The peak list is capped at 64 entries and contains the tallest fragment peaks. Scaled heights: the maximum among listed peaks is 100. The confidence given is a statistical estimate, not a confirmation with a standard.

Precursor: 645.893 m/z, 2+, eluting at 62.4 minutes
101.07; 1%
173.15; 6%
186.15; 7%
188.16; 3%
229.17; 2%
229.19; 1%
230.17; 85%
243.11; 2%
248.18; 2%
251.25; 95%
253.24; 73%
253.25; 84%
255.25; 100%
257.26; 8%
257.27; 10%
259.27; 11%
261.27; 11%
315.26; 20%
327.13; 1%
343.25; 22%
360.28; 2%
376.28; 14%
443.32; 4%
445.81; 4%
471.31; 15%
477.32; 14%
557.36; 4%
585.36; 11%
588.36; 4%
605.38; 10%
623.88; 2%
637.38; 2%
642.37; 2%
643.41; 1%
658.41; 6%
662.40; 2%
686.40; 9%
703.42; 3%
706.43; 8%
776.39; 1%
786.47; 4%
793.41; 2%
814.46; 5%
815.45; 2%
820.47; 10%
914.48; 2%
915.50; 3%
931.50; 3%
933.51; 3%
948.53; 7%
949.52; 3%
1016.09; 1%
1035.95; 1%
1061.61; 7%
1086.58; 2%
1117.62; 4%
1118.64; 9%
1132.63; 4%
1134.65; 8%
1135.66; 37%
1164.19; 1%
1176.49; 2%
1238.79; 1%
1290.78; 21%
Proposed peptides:
1. (+229.16)-LQNTQTK(+229.16) [99%]
Mods: a TMT 6/10/11-plex tag on the N-terminus and a TMT 6/10/11-plex tag on K7
Elemental formula: C50[13C]8H101N13[15N]2O17
Matched intensity: 35%
Bonds covered: 6 of 6
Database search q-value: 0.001
Neutral mass: 1289.771 Da
Fragment matches: 101.07 immonium Q | 230.17 cleaved tag | 315.26 a1 | 343.25 b1 | 376.28 y1 | 443.32 a2 | 471.31 b2 | 477.32 y2 | 557.36 a3 | 585.36 b3 | 588.36 y3-NH3 | 605.38 y3 | 637.38 p-NH3++ | 658.41 a4 | 686.40 b4 | 706.43 y4 | 786.47 a5 | 814.46 b5 | 820.47 y5 | 931.50 y6-NH3 | 948.53 y6 | 1290.78 p

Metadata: Sampled organism(s): Mytilus galloprovincialis. Conditions of this sample: material: oocytes; multiplexed conditions: seawater control, DMSO 1.5 M, ethylene glycol 1.5 M, each cryoprotectant with flash freezing or monitored slow freezing; fraction: 7. The digestion used trypsin. Tandem mass spectra were obtained on LTQ Orbitrap Elite.